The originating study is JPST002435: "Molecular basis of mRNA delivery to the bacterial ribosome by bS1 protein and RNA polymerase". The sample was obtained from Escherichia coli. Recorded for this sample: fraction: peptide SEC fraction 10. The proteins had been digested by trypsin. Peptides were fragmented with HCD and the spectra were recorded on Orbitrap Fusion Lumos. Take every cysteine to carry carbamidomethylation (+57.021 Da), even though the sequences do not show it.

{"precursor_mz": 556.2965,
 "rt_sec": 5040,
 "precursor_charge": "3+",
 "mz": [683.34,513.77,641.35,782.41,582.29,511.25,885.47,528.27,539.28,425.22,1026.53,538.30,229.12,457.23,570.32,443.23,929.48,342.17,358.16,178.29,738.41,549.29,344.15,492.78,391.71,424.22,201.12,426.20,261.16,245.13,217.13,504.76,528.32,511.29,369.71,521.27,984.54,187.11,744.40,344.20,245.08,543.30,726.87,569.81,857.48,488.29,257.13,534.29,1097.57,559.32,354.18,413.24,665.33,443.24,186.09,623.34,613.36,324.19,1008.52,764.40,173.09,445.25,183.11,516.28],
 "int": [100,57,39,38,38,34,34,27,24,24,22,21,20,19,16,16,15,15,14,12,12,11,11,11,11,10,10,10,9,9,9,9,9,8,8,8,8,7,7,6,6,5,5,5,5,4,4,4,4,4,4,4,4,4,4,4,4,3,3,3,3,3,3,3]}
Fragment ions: y2 +NK = 261.16, y3 +Y = 424.22, y4 +S = 511.25, y5 +A = 582.29, y6 +T = 683.34, y6++ = 342.17, y7 +V = 782.41, y7++ = 391.71, y8 +F = 929.48, y9 +P = 1026.53, y9++ = 513.77, y10 +A = 1097.57, y10++ = 549.29, b2 +ID = 229.12, b3 +E = 358.16, b4 +V = 457.23, b5 +L = 570.32, b6 +A = 641.35, b7 +P = 738.41, b8 +F = 885.47, b9 +V = 984.54, y6-H2O = 665.33, y7-H2O = 764.40, y9-H2O = 1008.52, y9-H2O++ = 504.76, b6-H2O = 623.34, a2 = 201.12, a6 = 613.36, a8 = 857.48, int TA = 173.09, int PF-CO = 217.13, int DE = 245.08, int PF = 245.13, int DEV = 344.15, int PFV = 344.20, int EVLA = 413.24, int PFVT = 445.25, int PFVTA = 516.28
Candidate: IDEVLAPFVTASYNK
Est. probability: 99%
PTMs: none
Error: +3.8 ppm
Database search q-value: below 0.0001
Species: Escherichia coli
Residues whose order the peaks leave open: I1-D2, N14-K15